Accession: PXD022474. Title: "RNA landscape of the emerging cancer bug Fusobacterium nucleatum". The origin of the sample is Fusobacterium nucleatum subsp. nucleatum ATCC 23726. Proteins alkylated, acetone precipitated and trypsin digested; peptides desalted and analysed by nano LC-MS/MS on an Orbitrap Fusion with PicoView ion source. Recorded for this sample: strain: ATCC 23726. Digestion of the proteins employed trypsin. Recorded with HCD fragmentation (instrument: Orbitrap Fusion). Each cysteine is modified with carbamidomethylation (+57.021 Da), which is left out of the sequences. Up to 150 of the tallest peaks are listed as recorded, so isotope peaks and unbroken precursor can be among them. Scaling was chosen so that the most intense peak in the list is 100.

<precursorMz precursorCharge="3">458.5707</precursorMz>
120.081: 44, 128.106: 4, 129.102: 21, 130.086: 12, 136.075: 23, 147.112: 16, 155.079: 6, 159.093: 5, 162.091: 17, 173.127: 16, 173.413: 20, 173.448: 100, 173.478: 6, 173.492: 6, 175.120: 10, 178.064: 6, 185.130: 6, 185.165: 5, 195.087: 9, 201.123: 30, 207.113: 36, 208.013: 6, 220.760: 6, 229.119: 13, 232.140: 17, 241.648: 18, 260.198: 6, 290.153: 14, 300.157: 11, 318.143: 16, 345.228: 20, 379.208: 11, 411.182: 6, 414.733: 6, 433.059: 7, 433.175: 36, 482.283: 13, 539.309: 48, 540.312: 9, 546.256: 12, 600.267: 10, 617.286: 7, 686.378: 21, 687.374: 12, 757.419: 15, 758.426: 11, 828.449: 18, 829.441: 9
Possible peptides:
1) (+26)-YQDLAAFGHIGR [0.90]
Calculated mass: 1372.6888 Da | Taxon: Fusobacterium nucleatum | Observed mass: 1372.690 Da
Marked peaks:
120.081 → immonium F
136.075 → immonium Y
162.091 → a1
175.120 → y1
185.130 → internal-LA
195.087 → internal-GH
201.123 → internal-DL-CO
229.119 → internal-DL
232.140 → y2
241.648 → y4++
290.153 → a2
300.157 → internal-DLA
318.143 → b2
345.228 → y3
379.208 → y7++
414.733 → y8++
433.175 → b3
482.283 → y4
539.309 → y5
540.312 → y5 13C
546.256 → b4
600.267 → b5-NH3
617.286 → b5
686.378 → y6
757.419 → y7
758.426 → y7 13C
828.449 → y8